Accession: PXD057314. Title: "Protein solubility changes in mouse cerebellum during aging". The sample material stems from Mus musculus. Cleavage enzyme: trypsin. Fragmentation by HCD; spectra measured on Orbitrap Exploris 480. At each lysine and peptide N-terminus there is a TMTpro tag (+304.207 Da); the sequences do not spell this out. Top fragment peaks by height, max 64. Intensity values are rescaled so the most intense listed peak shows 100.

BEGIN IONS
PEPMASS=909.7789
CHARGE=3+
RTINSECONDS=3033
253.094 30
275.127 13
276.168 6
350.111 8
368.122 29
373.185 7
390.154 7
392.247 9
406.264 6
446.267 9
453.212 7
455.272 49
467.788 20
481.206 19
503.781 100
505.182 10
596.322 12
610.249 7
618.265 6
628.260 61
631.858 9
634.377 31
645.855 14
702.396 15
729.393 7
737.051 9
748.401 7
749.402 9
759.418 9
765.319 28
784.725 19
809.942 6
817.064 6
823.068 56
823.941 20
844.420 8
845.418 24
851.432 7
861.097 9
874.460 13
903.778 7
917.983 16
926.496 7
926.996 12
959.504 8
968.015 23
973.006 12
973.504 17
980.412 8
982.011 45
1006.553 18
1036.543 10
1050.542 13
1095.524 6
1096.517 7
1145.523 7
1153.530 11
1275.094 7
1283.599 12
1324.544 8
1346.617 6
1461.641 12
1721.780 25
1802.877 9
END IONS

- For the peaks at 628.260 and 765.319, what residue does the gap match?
  Between the peaks lies a gap of 137.059, matching histidine (H), for which the residue mass is 137.059.

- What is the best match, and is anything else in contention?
  TVETRDGQVINETSQHHDDLE
Confidence in the match: 0.99

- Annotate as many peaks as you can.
  503.781 b6++, 628.260 y5, 982.011 b15++, 634.377 b3, 253.094 internal HD, 368.122 internal HDD, 765.319 y6, 1721.780 y15, 823.941 b12++, 481.206 internal HDDL, 1006.553 b6, 973.504 b15-NH3++, 917.983 b14++, 702.396 b10++, 645.855 b9++, 874.460 b13++, 275.127 internal HH, 1050.542 b16++, 973.006 b15-H2O++, 596.322 b8++, 505.182 internal HHDD, 446.267 b5++, 759.418 b11++, 980.412 y8, 1324.544 y11, 903.778 precursor-H2O+++, 373.185 internal TRD, 390.154 internal HHD, 610.249 y5-H2O, 406.264 b1

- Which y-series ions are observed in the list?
  y5, y6, y8, y11 and y15.

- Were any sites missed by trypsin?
  No cut occurred after R5, so the count is 1.